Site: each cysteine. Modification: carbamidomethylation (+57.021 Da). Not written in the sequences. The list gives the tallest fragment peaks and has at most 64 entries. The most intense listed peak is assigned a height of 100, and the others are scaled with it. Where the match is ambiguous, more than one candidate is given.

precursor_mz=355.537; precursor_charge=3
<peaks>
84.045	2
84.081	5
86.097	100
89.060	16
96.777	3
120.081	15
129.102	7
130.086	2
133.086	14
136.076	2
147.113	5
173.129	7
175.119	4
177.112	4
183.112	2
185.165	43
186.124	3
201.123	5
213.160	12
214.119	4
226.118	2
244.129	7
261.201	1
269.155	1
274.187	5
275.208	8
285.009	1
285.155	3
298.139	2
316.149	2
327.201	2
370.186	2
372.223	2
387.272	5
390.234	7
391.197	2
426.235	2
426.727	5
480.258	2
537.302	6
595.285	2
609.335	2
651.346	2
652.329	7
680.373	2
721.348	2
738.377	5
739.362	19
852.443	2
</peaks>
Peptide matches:
#1 LVLSDFN[Deamidated]KK 0.99
Formula: C49H81N11O15
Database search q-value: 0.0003
Precursor neutral mass: 1063.589 Da
Residues the ladder does not order: L1-V2
Fragment annotation: 147.113 [y1+] | 275.208 [y2+] | 390.234 [y3+] | 537.302 [y4+] | 269.155 [y4++] | 652.329 [y5+] | 739.362 [y6+] | 370.186 [y6++] | 852.443 [y7+] | 426.727 [y7++] | 213.160 [b2+] | 129.102 [y1-H2O+] | 130.086 [y1-NH3+] | 372.223 [y3-H2O+] | 721.348 [y6-H2O+] | 185.165 [a2+] | 173.129 [int. LS-CO] | 183.112 [int. LS-H2O] | 201.123 [int. LS] | 244.129 [int. N[Deamidated]K] | 298.139 [int. LSD-H2O] | 316.149 [int. LSD] | 391.197 [int. FN[Deamidated]K] | 84.081 [imm. K-NH3] | 86.097 [imm. L/I] | 120.081 [imm. F]

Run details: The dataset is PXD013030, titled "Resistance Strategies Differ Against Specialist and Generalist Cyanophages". Sample conditions: organism: Synechococcus; treatment: cyanophage infection. Proteolysis was carried out with trypsin. Acquisition details: instrument Q Exactive, fragmentation HCD.